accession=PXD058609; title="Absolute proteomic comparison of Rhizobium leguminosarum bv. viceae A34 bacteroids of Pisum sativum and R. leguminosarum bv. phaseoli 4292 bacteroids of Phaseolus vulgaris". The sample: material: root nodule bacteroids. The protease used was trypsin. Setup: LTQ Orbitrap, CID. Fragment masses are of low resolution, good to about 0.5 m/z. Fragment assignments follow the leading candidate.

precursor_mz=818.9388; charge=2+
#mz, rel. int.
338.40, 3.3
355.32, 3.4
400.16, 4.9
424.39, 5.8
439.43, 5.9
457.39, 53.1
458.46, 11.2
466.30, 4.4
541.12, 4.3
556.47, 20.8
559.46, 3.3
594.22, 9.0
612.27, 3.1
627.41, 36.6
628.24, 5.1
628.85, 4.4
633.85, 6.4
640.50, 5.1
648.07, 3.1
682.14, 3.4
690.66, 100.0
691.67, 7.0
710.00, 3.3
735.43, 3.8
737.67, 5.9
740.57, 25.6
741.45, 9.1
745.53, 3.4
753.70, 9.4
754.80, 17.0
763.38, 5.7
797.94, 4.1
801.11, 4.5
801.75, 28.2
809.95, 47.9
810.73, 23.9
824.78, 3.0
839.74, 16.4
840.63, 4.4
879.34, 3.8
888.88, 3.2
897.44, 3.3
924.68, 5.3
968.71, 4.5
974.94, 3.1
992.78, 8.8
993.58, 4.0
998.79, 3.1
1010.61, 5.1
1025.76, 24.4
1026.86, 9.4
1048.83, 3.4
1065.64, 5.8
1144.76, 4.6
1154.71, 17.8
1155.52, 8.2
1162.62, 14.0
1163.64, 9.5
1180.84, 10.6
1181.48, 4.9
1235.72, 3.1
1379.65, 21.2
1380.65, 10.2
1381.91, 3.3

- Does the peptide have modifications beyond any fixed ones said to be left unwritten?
  No modification to report.

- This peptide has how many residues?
  A total of 16 residues.

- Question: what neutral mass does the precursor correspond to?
  Multiplying (m/z − 1.00728) by 2 gives a neutral mass of 1635.863 Da.

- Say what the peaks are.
  y4 (400.16); y5 (457.39); y6 (556.47); y7 (627.41); y8 (740.57); y9 (839.74); y10 (968.71); y11 (1025.76); y12 (1154.71); y14 (1379.65); y14²⁺ (690.66); y15²⁺ (754.80); b3 (355.32); b5 (612.27); b8 (897.44); b9 (1010.61); b11 (1180.84); y5-H2O (439.43); b3-NH3 (338.40); b4-NH3 (466.30); b5-H2O (594.22); b9-H2O (992.78); b11-H2O (1162.62); prec-H2O²⁺ (809.95); y5+i (458.46); y7+i (628.24); y8+i (741.45); y9+i (840.63); y11+i (1026.86); y12+i (1155.52); b11-H2O+i (1163.64); y14+i (1380.65)

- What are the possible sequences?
  EKPQEGEVIAVGPGAR
Confidence: 99%
Lower-ranked matches: none close

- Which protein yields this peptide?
  Co-chaperonin GroES (cpn10-2, Q9L692, Rhizobium leguminosarum), residues 33 to 48 (other genes whose proteins hold it: 2).

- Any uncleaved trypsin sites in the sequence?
  None present.